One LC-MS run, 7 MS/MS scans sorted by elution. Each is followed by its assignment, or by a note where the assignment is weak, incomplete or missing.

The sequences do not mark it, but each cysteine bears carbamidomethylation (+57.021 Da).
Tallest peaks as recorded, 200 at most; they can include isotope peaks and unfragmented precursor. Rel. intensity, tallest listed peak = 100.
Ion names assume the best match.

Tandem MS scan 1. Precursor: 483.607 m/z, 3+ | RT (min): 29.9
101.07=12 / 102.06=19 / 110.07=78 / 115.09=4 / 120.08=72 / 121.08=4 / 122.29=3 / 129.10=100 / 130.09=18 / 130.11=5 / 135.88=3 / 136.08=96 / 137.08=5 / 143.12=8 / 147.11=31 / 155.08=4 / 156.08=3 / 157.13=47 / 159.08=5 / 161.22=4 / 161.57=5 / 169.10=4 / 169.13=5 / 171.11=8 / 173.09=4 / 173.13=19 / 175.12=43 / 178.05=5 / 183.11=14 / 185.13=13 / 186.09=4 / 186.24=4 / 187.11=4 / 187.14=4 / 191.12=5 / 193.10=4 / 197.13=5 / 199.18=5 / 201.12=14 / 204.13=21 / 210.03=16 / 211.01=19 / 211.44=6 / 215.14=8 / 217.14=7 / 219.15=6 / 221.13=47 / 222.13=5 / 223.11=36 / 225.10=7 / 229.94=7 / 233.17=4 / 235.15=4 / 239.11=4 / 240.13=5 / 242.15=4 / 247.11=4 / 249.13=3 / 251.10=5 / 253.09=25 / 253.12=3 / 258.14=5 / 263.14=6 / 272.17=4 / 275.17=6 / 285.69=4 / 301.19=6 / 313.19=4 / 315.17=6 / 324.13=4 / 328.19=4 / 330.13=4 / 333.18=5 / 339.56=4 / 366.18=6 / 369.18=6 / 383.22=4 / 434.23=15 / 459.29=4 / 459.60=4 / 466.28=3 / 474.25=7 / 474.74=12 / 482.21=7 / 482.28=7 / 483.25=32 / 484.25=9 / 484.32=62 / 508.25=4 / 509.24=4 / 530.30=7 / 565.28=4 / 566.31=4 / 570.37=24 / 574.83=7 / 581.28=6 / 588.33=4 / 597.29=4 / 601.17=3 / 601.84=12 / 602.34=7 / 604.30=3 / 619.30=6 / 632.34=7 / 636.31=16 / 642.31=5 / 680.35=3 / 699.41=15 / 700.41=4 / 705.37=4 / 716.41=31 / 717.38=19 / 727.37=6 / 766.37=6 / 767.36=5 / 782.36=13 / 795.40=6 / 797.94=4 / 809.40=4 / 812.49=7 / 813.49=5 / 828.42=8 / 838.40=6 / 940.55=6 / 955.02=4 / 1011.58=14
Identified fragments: 147.11 y1, 204.13 y2, 301.19 y3, 570.37 y5, 285.69 y5^2, 699.41 y6, 812.49 y7, 940.55 y8, 1011.58 y9, 574.83 y10^2, 632.34 y11^2, 185.13 b2, 508.25 b5, 636.31 b6, 129.10 y1-H2O, 130.09 y1-NH3, 187.11 y2-NH3, 566.31 y10-NH3^2, 157.13 a2, 313.19 internal AQL, 324.13 internal DHA, 366.18 internal LDH, 101.07 Q immonium, 102.06 E immonium, 110.07 H immonium, 130.11 y1-H2O 13C, 700.41 y6 13C, 813.49 y7 13C
Proposed peptide: ALDHAQLELRPGK via the M+1 peak
Match probability: 0.99
Modifications: none
Calculated monoisotopic mass: 1446.7943 Da

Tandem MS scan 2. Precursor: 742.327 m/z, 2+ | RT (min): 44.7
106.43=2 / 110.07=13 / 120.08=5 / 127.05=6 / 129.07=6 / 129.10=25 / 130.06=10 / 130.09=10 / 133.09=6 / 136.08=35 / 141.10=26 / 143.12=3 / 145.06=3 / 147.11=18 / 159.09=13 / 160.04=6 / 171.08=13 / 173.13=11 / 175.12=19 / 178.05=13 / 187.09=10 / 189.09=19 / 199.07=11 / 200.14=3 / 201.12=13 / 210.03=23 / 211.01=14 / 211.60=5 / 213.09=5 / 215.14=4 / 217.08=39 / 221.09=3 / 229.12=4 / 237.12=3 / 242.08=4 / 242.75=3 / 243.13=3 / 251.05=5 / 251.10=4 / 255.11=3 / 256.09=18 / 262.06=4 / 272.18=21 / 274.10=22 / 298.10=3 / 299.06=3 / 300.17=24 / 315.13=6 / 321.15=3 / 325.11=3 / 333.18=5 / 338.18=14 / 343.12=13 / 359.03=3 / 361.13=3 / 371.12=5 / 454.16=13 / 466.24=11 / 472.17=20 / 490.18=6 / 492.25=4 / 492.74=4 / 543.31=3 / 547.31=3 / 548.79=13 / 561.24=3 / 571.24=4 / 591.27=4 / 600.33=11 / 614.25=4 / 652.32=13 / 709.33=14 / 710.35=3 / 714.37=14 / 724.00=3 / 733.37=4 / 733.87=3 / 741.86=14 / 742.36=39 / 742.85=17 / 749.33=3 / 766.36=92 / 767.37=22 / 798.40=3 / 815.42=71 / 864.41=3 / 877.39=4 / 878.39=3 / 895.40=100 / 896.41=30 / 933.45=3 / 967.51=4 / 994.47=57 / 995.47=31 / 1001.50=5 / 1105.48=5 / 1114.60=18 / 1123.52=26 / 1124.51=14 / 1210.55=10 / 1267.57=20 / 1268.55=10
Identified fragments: 175.12 y1, 466.24 y3, 895.40 y7, 994.47 y8, 1210.55 y10, 1267.57 y11, 217.08 b2, 274.10 b3, 490.18 b5, 877.39 y7-H2O, 199.07 b2-H2O, 256.09 b3-H2O, 472.17 b5-H2O, 571.24 b6-H2O, 189.09 a2, 136.08 Y immonium, 878.39 y7-H2O 13C, 896.41 y7 13C, 995.47 y8 13C
Proposed peptide: SEGESVSMNPYQR
Match probability: 0.35
Other possibilities: SEGSESVMNPYQR, 0.05; other, 0.60

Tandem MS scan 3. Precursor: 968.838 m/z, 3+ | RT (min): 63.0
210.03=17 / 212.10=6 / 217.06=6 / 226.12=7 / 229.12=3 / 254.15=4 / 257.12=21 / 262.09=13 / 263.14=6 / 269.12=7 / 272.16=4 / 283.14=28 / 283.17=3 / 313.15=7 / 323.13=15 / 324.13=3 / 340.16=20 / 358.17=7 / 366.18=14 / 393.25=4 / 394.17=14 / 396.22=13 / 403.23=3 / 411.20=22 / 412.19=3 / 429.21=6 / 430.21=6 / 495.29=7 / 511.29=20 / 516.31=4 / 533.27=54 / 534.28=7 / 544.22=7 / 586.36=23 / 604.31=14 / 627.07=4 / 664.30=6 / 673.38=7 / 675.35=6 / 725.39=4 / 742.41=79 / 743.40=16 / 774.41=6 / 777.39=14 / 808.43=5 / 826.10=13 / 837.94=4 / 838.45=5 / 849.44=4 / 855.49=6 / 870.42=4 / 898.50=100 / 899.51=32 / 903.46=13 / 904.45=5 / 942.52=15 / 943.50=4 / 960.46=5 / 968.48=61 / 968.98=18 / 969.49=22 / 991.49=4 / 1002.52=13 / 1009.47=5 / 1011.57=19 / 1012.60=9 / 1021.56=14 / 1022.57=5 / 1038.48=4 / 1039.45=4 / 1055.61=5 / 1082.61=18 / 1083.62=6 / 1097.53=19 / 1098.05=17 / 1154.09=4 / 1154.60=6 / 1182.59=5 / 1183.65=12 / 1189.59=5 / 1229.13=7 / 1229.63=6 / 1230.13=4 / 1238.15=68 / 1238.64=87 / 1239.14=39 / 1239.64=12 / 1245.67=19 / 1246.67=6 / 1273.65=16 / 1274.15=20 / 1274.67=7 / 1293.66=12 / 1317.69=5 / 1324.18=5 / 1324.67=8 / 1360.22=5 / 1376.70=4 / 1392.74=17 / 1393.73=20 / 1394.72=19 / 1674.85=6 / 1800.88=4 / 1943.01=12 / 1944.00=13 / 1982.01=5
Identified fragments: 533.27 y5, 604.31 y6, 675.35 y7, 774.41 y8, 903.46 y9, 1002.52 y10, 1293.66 y12, 1097.53 y20^2, 1154.09 y21^2, 1189.59 y22^2, 1238.15 y23^2, 1273.65 y24^2, 1324.18 y25^2, 257.12 b3, 358.17 b4, 429.21 b5, 1229.13 y23-H2O^2, 340.16 b4-H2O, 411.20 b5-H2O, 226.12 internal APG, 396.22 internal PAIN, 495.29 internal PAINV, 534.28 y5 13C, 1229.63 y23-H2O^2 13C, 1230.13 y23-H2O^2 13C2, 1238.64 y23^2 13C, 1274.15 y24^2 13C, 1324.67 y25^2 13C
Proposed peptide: ANATAPAINVIESDKDYKVEVAAPGMTK via the M+1 peak
Match probability: 0.90
Modifications: none
Calculated monoisotopic mass: 2902.4746 Da

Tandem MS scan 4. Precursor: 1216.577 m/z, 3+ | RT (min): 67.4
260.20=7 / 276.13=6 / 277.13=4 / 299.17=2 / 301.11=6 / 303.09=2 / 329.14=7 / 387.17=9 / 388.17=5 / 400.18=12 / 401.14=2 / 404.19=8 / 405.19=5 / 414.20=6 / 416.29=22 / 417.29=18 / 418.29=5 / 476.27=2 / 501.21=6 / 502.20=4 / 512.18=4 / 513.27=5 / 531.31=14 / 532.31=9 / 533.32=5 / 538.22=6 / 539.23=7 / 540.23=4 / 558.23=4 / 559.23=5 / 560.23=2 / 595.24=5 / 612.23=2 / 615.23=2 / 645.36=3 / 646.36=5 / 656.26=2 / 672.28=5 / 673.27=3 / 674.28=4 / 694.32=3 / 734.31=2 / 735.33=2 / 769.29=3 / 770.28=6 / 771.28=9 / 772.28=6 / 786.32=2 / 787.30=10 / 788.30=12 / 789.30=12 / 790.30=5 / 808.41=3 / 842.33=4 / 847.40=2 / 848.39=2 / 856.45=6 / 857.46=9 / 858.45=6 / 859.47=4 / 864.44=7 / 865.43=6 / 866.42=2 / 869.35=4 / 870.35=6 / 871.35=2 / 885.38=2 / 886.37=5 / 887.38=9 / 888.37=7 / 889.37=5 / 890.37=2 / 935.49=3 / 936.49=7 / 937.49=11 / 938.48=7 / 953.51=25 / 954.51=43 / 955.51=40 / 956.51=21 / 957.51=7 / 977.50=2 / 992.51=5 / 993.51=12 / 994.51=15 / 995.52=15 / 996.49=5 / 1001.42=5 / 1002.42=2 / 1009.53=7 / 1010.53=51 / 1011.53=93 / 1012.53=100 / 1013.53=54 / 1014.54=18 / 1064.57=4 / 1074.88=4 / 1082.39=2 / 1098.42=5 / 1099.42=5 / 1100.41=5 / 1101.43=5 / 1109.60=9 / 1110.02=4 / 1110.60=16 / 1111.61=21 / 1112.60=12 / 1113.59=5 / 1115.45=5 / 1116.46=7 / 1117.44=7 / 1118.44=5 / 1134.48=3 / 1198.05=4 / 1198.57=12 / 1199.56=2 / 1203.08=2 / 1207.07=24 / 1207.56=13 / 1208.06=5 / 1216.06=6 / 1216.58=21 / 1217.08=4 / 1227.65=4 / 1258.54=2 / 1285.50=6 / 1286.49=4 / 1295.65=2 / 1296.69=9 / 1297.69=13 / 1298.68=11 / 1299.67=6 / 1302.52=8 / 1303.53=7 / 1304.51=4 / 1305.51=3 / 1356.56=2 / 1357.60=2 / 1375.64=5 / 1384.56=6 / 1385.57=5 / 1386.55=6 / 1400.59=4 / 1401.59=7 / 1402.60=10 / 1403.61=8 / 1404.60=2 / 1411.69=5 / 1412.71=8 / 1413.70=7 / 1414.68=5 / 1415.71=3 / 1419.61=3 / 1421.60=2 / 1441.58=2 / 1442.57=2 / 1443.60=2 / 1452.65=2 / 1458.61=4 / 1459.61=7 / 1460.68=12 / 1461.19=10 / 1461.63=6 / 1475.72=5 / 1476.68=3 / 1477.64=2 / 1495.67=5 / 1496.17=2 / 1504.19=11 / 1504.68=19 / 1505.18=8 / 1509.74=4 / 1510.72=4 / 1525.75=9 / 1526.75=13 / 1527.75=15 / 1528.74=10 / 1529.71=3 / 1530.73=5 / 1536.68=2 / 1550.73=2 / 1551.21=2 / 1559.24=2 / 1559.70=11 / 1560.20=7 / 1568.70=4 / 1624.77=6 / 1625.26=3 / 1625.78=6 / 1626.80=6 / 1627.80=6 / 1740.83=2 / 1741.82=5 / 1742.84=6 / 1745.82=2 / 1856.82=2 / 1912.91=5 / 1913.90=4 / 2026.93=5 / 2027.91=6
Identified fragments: 1064.57 y10, 1227.65 y11, 1415.71 y13, 1530.73 y14, 1110.02 y20^2, 1203.08 y22^2, 1460.68 y27^2, 1504.19 y28^2, 1624.77 y30^2, 329.14 b3, 400.18 b4, 513.27 b5, 864.44 y16-H2O^2, 1495.67 y28-NH3^2, 1559.24 y29-H2O^2, 1559.70 y29-NH3^2, 1496.17 y28-NH3^2 13C, 1504.68 y28^2 13C, 1505.18 y28^2 13C2, 1560.20 y29-NH3^2 13C, 1625.26 y30^2 13C
Proposed peptide: VDNALQSGNSQESVTEQDSKDSTYSLSS[Formyl]TLTLSK
Match probability: 0.05
Other possibilities: VDNALQSGNSQESVTEQDSKDSTYS[Formyl]LSSTLTLSK, 0.05; VDNALQSGNSQESVTEQDSKDSTYSLS[Formyl]STLTLSK, 0.05; VDNALQSGNSQESVTEQDSKDSTYSLSST[Formyl]LTLSK, 0.05; other, 0.80
Positional isomers that this scan does not fully resolve.

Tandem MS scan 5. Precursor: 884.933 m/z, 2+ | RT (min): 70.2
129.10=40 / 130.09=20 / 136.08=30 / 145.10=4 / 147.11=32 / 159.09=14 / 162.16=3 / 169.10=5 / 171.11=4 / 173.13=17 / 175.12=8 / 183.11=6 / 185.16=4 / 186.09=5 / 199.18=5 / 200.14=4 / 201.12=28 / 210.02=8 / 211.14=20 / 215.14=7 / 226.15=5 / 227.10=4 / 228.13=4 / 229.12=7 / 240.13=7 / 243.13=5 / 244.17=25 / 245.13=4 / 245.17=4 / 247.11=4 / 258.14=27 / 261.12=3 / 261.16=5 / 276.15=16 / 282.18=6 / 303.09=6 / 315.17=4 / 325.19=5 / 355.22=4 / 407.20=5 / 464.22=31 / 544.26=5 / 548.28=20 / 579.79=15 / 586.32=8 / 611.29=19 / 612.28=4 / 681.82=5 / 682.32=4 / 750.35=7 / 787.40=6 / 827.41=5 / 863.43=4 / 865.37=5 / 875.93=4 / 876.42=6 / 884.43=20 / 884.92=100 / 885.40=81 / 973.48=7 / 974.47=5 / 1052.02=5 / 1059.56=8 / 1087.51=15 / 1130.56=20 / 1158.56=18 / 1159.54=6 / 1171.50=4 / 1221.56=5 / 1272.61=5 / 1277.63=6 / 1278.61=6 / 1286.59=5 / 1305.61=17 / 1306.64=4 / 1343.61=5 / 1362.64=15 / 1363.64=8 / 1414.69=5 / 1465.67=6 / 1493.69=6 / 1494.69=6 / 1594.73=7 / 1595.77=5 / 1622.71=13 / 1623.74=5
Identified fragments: no ion series assigned
Proposed peptide: none found

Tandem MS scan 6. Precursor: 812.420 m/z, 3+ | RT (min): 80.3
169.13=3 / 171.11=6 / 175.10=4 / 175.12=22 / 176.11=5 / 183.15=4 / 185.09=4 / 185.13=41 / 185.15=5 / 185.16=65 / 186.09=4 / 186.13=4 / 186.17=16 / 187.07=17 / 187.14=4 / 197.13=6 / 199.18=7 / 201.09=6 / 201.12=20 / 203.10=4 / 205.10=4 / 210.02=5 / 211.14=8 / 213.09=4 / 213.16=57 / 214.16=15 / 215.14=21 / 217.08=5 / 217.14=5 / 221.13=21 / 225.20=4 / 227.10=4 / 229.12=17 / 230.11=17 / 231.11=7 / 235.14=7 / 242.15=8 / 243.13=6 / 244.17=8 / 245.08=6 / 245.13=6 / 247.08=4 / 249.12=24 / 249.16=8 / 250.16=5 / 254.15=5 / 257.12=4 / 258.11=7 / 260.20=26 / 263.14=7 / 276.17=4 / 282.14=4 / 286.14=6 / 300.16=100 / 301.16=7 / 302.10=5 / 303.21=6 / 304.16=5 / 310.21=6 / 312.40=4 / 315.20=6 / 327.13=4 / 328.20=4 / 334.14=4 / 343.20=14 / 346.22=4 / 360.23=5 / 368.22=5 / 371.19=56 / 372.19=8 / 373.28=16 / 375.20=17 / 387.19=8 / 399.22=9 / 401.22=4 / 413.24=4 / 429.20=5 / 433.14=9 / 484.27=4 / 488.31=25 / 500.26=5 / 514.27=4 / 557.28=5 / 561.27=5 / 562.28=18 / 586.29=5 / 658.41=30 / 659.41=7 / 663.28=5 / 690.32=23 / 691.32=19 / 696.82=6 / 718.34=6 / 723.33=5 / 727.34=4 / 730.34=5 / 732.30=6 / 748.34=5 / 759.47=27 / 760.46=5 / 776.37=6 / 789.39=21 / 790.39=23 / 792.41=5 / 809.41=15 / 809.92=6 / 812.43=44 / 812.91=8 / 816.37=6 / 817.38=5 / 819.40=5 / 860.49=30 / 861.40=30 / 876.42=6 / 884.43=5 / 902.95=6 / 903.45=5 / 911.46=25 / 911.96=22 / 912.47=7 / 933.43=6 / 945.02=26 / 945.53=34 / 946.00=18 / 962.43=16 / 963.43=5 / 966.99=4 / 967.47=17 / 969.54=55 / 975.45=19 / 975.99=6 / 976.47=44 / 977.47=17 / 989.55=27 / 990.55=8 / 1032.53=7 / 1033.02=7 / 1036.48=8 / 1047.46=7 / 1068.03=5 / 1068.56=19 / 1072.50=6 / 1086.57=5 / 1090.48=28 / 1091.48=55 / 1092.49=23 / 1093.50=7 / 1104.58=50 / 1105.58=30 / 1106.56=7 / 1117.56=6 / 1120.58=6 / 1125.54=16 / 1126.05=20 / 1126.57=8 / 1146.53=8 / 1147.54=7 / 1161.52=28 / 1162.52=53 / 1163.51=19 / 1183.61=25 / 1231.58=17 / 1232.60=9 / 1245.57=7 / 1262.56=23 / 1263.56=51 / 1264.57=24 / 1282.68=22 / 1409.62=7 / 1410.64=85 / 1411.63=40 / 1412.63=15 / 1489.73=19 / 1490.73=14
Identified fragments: 260.20 y2, 373.28 y3, 187.14 y3^2, 488.31 y4, 658.41 y6, 759.47 y7, 989.55 y9, 1104.58 y10, 1489.73 y14, 809.41 y15^2, 911.46 y17^2, 975.99 y18^2, 1032.53 y19^2, 1068.03 y20^2, 1125.54 y21^2, 185.13 b2, 300.16 b3, 371.19 b4, 484.27 b5, 1117.56 b11, 1231.58 b12, 1086.57 y10-H2O, 902.95 y17-NH3^2, 966.99 y18-H2O^2, 967.47 y18-NH3^2, 282.14 b3-H2O, 343.20 a4, 334.14 internal EGF, 399.22 internal GIDI, 413.24 internal LDAL, 429.20 internal DALE, 301.16 b3 13C, 372.19 b4 13C, 760.46 y7 13C, 809.92 y15^2 13C, 903.45 y17-NH3^2 13C, 911.96 y17^2 13C, 912.47 y17^2 13C2, 990.55 y9 13C, 1033.02 y19^2 13C, 1105.58 y10 13C, 1490.73 y14 13C
Proposed peptide: ALDALEGFKGDNVDETTGIDIIK via the M+1 peak
Match probability: 0.99
Modifications: none
Calculated monoisotopic mass: 2433.2275 Da

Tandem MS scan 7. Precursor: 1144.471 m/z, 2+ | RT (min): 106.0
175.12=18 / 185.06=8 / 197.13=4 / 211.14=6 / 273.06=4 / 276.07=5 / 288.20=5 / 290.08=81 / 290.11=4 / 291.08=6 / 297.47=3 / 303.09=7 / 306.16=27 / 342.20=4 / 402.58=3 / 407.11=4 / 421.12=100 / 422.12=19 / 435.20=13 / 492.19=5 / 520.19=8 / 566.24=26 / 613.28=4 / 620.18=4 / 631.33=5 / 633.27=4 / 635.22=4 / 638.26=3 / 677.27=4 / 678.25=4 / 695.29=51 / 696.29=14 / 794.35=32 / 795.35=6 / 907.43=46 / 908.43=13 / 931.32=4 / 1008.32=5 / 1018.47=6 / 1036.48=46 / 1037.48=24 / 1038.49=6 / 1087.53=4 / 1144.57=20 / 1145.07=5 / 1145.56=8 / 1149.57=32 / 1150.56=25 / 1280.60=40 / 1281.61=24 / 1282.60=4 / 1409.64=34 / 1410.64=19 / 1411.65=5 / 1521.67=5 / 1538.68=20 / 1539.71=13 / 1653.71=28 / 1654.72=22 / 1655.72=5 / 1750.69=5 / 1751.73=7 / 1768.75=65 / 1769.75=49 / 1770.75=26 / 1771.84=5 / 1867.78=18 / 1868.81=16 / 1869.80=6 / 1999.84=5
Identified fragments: no ion series assigned
Proposed peptide: unassigned

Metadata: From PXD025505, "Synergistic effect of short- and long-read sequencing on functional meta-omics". Conditions of this sample: organism: human gut metagenome; material: feces; clinical group: healthy; extract: protein fraction from sequential DNA/RNA/protein extraction, in-gel tryptic digest. Digestion: trypsin. Run on Q Exactive HF.